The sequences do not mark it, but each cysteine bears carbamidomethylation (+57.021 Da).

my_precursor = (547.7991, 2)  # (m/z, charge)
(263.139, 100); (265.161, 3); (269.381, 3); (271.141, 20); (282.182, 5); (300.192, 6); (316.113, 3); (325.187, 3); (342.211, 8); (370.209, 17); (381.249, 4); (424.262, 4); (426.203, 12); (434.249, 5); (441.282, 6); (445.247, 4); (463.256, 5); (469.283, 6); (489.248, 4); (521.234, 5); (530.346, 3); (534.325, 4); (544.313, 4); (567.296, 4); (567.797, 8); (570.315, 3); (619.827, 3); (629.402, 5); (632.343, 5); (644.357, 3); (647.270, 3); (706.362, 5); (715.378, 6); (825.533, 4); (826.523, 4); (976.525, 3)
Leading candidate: GGGVVVVTYPF 99%
Modifications: none | Monoisotopic mass: 1093.5808 Da | Mass error: +2.6 ppm | Matched intensity: 61% | Bonds covered: 5 of 10 | Organism: Myxococcus xanthus | Measured neutral mass: 1093.584 Da | Specificity: one end was not made by the enzyme | Order taken from the database: G1-V4, V7-T8, P10-F11
Ions assigned:
(263.139, 100) (y2); (265.161, 3) (unknown); (269.381, 3) (unknown); (271.141, 20) (b4); (282.182, 5) (int(VVT-H2O)); (300.192, 6) (int(VVT)); (316.113, 3) (unknown); (325.187, 3) (unknown); (342.211, 8) (unknown); (370.209, 17) (b5); (381.249, 4) (unknown); (424.262, 4) (unknown); (426.203, 12) (y3); (434.249, 5) (unknown); (441.282, 6) (a6); (445.247, 4) (unknown); (463.256, 5) (int(VVTY)); (469.283, 6) (b6); (489.248, 4) (unknown); (521.234, 5) (unknown); (530.346, 3) (unknown); (534.325, 4) (unknown); (544.313, 4) (unknown); (567.296, 4) (unknown); (567.797, 8) (unknown); (570.315, 3) (unknown); (619.827, 3) (unknown); (629.402, 5) (unknown); (632.343, 5) (unknown); (644.357, 3) (unknown); (647.270, 3) (unknown); (706.362, 5) (unknown); (715.378, 6) (unknown); (825.533, 4) (unknown); (826.523, 4) (unknown); (976.525, 3) (unknown)

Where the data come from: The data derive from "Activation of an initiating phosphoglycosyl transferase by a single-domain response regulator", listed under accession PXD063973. The sample derives from Myxococcus xanthus DK 1622. Sample conditions: strain: DK1622 background; material: cells. Protease: trypsin. Peptides were fragmented with HCD and the spectra were recorded on Orbitrap Exploris 480.